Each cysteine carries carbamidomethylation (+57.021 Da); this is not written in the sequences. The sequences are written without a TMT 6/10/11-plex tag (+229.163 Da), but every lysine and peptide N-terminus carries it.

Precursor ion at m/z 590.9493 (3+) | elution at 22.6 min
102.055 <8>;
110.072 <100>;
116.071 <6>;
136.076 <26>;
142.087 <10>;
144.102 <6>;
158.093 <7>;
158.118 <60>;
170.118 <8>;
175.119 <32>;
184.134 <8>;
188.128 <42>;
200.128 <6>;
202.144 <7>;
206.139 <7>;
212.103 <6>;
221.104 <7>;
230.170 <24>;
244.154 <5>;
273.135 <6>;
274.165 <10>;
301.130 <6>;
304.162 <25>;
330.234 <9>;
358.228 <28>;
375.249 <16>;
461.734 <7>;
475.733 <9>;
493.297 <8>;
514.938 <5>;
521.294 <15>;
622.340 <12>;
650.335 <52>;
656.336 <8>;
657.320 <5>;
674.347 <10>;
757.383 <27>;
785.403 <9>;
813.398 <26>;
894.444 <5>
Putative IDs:
1. QYEYHM(+15.99)QLEER, probability 0.99
Modifications: oxidation on M6
Molecular formula: C74[13C]4H116N19[15N]O25S
Theoretical neutral mass: 1769.8246 Da
Error: +0.8 ppm
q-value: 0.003
Residues the ladder does not order: Q7-E9
Matched peaks: 102.055 -> immonium E, 110.072 -> immonium H, 136.076 -> immonium Y, 158.093 -> y1-NH3, 175.119 -> y1, 230.170 -> whole tag, 273.135 -> internal-YH-CO, 301.130 -> internal-YH, 304.162 -> y2, 330.234 -> a1, 358.228 -> b1, 475.733 -> b5^2+, 493.297 -> a2, 521.294 -> b2, 622.340 -> a3, 650.335 -> b3, 656.336 -> y5-H2O, 657.320 -> y5-NH3, 674.347 -> y5, 757.383 -> y6-CH4SO, 785.403 -> a4, 813.398 -> b4, 894.444 -> y7-CH4SO

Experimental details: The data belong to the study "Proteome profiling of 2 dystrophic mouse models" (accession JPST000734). The specimen is from Mus musculus. Sample details: strain: C57BL/6 background; material: tibialis anterior muscle; health: mixed: healthy and Duchenne muscular dystrophy models; multiplexed genotypes: wild type, mdx, mdx52 (3 mice each); fraction: IEF fraction 67. Cleaved with trypsin. Data were collected with HCD fragmentation on Q Exactive.